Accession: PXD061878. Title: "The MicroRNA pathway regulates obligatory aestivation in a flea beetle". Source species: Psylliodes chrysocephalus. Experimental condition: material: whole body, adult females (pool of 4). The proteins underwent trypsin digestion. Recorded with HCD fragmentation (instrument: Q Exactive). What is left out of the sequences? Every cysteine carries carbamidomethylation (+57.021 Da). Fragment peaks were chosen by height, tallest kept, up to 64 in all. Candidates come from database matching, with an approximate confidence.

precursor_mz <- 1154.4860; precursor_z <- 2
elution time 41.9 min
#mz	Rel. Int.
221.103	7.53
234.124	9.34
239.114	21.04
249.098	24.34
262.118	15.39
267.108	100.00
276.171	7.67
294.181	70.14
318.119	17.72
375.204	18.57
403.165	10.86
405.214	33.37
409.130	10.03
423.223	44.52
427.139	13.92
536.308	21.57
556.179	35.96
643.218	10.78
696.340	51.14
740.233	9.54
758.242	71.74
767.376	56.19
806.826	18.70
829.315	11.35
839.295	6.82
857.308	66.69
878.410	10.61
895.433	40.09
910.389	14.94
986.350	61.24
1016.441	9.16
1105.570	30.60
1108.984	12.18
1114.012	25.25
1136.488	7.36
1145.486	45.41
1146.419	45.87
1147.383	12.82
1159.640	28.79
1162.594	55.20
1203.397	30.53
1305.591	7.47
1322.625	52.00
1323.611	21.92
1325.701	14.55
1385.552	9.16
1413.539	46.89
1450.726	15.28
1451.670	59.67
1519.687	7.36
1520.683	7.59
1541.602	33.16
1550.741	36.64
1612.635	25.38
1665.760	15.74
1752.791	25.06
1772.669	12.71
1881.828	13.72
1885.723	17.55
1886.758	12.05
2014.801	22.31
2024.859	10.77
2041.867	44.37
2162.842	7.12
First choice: HECESDVECGPIQACIEFK
Match probability: 0.99
Chemical formula: C95H146N26O35S3 | Monoisotopic mass: 2306.9606 Da | Explained intensity: 80% | Backbone bonds with an ion: 15 of 18
Explained peaks: 267.108 [b2], 758.242 [b6], 294.181 [y2], 857.308 [b7], 986.350 [b8], 1451.670 [y12], 767.376 [y6], 1162.594 [y10], 1322.625 [y11], 696.340 [y5], 1413.539 [b12], 1145.486 [prec-18^2], 423.223 [y3], 2041.867 [y17], 895.433 [y7], 1550.741 [y13], 556.179 [b4], 405.214 [y3-18], 1541.602 [b13], 1105.570 [y9], 1203.397 [b10], 1612.635 [b14], 1752.791 [y15], 249.098 [b2-18], 2014.801 [b17], 536.308 [y4], 239.114 [a2], 806.826 [b14^2], 1665.760 [y14], 427.139 [b3], 1881.828 [y16], 1772.669 [b15], 829.315 [a7], 403.165 [internal CIE], 643.218 [b5], 878.410 [y7-17], 409.130 [b3-18], 740.233 [b6-18], 1385.552 [a12], 276.171 [y2-18], 1305.591 [y11-17], 839.295 [b7-18]